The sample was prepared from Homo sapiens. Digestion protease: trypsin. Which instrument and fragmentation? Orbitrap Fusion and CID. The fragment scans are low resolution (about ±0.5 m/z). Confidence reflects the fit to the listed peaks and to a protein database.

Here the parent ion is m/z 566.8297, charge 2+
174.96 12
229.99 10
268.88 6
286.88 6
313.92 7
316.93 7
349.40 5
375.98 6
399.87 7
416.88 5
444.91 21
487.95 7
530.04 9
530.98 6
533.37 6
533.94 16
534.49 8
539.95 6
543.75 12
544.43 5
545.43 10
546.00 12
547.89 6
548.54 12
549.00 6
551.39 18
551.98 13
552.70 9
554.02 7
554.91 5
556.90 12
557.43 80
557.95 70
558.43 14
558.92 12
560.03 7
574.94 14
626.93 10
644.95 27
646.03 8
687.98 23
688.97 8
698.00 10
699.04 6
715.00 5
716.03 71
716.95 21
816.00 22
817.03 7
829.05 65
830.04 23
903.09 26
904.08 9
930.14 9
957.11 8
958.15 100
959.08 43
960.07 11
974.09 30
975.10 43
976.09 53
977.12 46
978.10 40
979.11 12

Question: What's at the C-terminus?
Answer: Arginine (R).

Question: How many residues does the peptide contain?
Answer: The peptide has 8 residues.

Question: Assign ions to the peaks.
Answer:
mz,ion
174.96,y1
487.95,y4
574.94,y5
687.98,y6
816.00,y7
316.93,b1
444.91,b2
644.95,b4
716.03,b5
829.05,b6
958.15,b7
286.88,y2-NH3
556.90,y5-H2O
539.95,b3-H2O
626.93,b4-H2O
698.00,b5-H2O
530.04,a3
557.43,precursor-H2O²⁺
646.03,b4 iso1
688.97,y6 iso1
716.95,b5 iso1
817.03,y7 iso1
830.04,b6 iso1
959.08,b7 iso1

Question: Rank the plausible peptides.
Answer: (tmt)-SQLSALER
Probability correct: 0.99

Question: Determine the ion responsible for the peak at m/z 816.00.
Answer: m/z 816.00 = y7; the last 7 residues (QLSALER), charge 1+.

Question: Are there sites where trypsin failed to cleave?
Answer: Missed sites: 0.

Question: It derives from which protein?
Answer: Angiopoietin-related protein 4 (ANGPTL4, Q9BY76), residues 64 to 71.

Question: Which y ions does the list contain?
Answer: y1, y4, y5, y6 and y7.